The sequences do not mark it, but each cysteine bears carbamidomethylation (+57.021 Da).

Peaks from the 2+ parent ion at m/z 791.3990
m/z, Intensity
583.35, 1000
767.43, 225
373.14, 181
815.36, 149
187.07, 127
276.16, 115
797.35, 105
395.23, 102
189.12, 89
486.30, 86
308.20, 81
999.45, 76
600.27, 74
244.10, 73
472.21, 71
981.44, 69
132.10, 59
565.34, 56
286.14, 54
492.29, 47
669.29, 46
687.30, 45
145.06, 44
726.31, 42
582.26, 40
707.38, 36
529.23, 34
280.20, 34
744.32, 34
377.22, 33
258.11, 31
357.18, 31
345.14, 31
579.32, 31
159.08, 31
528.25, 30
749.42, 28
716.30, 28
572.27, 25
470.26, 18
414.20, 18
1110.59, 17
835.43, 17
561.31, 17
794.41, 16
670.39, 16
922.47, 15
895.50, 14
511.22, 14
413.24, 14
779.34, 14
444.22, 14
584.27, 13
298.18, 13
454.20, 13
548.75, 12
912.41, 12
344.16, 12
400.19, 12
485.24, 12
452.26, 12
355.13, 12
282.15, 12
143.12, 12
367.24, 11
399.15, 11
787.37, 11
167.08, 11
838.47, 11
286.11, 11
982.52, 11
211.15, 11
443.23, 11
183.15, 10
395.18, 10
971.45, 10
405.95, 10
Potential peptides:
* DAGEVGASGAPSPPLSGL [secure, 99%]
Molecular formula: C67H108N18O26
Calculated mass: 1580.7682 Da
Error: +9.6 ppm
Share of listed intensity explained: 89%
Organism: Homo sapiens
Measured neutral mass: 1580.783 Da
Order not shown by the fragments: D1-A2, P14-L15
Labelled peaks:
mz,ion
132.10,y1
145.06,internal-SG
159.08,a2
183.15,internal-PL-CO
187.07,b2
189.12,y2
211.15,internal-PL
244.10,b3
258.11,internal-AGE
276.16,y3
282.15,internal-PSP
286.14,internal-GEV
298.18,internal-PLS
308.20,internal-PPL
345.14,a4
355.13,b4-H2O
357.18,internal-AGEV
373.14,b4
395.23,internal-SPPL
444.22,a5
452.26,internal-PPLSG
454.20,b5-H2O
472.21,b5
486.30,y5
492.29,internal-PSPPL
511.22,b6-H2O
529.23,b6
565.34,y6-H2O
572.27,a7
579.32,internal-PSPPLS
582.26,b7-H2O
583.35,y6
600.27,b7
669.29,b8-H2O
670.39,y7
687.30,b8
726.31,b9-H2O
744.32,b9
749.42,y8-H2O
767.43,y8
787.37,a10
797.35,b10-H2O
815.36,b10
838.47,y9
895.50,y10
912.41,b11
971.45,a12
981.44,b12-H2O
982.52,y11
999.45,b12
1110.59,y13

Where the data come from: The sample comes from Homo sapiens. Spectra were acquired by HCD fragmentation.